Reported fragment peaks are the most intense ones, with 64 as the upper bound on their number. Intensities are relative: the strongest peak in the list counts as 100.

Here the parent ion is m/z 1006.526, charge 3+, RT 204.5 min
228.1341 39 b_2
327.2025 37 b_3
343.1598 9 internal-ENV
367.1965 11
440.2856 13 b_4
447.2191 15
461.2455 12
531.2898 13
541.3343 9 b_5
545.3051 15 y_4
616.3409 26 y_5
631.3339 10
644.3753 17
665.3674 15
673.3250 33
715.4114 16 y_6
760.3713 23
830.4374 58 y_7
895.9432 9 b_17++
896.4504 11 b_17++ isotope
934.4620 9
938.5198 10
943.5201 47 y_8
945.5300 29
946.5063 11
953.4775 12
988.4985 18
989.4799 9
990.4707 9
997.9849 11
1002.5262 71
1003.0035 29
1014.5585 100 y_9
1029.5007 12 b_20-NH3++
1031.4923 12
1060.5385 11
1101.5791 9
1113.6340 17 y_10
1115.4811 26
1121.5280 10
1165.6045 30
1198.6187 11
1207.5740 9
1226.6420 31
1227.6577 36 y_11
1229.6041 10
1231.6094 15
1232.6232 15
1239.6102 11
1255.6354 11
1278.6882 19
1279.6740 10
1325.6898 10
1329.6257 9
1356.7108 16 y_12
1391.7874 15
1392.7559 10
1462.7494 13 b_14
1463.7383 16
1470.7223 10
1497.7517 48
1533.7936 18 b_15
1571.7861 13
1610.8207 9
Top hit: [Carbamidomethyl]-GLVLTPHLGASTEEAQENVAIDVAEQIR - moderate, 70% or anything else - very weak, 30%

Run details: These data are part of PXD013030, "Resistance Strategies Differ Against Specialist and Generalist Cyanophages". Proteolytic enzyme: trypsin. Precursors were fragmented using HCD; instrument: Q Exactive.